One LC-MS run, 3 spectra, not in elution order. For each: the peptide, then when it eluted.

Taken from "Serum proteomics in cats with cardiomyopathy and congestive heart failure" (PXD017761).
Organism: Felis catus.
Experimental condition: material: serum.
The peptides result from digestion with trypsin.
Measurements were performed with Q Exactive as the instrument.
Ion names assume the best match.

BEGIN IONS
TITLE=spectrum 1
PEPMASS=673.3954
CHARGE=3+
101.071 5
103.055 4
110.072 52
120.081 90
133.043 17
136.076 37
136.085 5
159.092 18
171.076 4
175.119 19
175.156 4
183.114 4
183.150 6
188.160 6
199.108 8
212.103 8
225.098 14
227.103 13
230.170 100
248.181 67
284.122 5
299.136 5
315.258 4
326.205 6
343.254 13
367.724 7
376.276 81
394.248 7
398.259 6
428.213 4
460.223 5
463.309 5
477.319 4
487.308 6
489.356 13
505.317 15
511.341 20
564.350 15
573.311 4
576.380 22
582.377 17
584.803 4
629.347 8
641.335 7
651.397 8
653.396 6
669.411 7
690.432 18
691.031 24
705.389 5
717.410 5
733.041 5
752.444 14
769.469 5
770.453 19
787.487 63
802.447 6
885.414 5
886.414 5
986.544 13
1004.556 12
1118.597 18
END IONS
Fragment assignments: 120.08 (immonium F), 212.10 (internal-PN), 230.17 (tag ion), 299.14 (internal-PNS), 376.28 (y1), 394.25 (y5(2+)), 398.26 (b2), 489.36 (y2), 511.34 (b3), 582.38 (b4), 651.40 (b5-18), 669.41 (b5), 690.43 (y4), 752.44 (b6-18), 769.47 (y5-18), 770.45 (b6), 787.49 (y5), 802.45 (y13-17(2+)), 986.54 (b8-18), 1004.56 (b8), 1118.60 (b9)
Proposed sequence: (tmt)-PAIASTFSNIPNSLK(tmt)
Est. probability: 99%
Retention time: 90.9 min

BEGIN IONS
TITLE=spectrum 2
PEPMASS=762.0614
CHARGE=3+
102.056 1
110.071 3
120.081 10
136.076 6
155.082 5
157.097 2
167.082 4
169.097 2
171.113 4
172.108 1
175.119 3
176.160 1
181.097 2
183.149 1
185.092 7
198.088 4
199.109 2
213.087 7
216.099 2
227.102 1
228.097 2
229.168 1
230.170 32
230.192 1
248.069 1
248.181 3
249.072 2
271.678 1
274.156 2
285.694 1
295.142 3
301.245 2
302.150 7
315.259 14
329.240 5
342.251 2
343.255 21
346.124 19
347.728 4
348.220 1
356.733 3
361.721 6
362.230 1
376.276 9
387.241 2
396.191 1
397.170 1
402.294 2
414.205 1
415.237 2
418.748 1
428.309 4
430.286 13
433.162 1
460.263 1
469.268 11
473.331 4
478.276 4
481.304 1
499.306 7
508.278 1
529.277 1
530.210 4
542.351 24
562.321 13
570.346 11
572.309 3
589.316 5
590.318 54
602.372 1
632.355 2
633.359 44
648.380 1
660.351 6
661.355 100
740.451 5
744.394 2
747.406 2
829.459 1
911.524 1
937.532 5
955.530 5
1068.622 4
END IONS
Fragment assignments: 120.08 (immonium F), 230.17 (tag ion), 249.07 (y2), 301.25 (a1), 329.24 (b1), 346.12 (y3), 428.31 (b2), 433.16 (y4), 530.21 (y5), 542.35 (b3), 740.45 (b5), 937.53 (b7-18), 955.53 (b7), 1068.62 (b8)
Proposed sequence: (tmt)-VVNPTNTIPGFLNSAPSPDD
Est. probability: 99%
Retention time: 102.9 min

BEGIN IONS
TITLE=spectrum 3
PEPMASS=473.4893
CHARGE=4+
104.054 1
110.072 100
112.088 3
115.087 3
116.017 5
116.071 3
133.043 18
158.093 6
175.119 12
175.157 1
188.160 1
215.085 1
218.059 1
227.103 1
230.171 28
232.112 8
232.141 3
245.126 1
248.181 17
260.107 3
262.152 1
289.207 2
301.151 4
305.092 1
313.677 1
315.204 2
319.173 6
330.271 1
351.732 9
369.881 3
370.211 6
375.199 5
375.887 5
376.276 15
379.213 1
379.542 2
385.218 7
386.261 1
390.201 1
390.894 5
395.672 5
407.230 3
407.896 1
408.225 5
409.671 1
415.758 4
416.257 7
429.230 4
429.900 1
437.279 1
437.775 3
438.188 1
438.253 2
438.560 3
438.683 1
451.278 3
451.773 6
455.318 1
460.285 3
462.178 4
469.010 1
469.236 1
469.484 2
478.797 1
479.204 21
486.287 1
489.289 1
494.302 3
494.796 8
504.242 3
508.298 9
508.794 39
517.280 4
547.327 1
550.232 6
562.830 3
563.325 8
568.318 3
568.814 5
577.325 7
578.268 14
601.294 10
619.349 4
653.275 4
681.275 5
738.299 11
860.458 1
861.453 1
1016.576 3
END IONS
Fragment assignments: 110.07 (immonium H), 112.09 (immonium R-17), 133.04 (immonium C(cam)), 158.09 (y1-17), 175.12 (y1), 218.06 (internal-C(cam)G), 230.17 (tag ion), 232.11 (internal-C(cam)V-28), 245.13 (y2-17), 260.11 (internal-C(cam)V), 262.15 (y2), 305.09 (internal-C(cam)GS), 319.17 (y3), 351.73 (b2(2+)), 385.22 (b6(3+)), 416.26 (b3(2+)), 438.19 (y7(2+)), 438.56 (b7(3+)), 451.77 (b4(2+)), 462.18 (y4-17), 469.24 (precursor-17(4+)), 479.20 (y4), 508.79 (b5(2+)), 568.32 (b6-18(2+)), 568.81 (b6-17(2+)), 577.33 (b6(2+)), 578.27 (y5), 738.30 (y6), 1016.58 (b5)
Proposed sequence: (tmt)-K(tmt)N(deam)EANHC(cam)VC(cam)GSR
Est. probability: 95%
Alternative assignments: (tmt)-K(tmt)NEAN(deam)HC(cam)VC(cam)GSR - 5%
Retention time: 43.2 min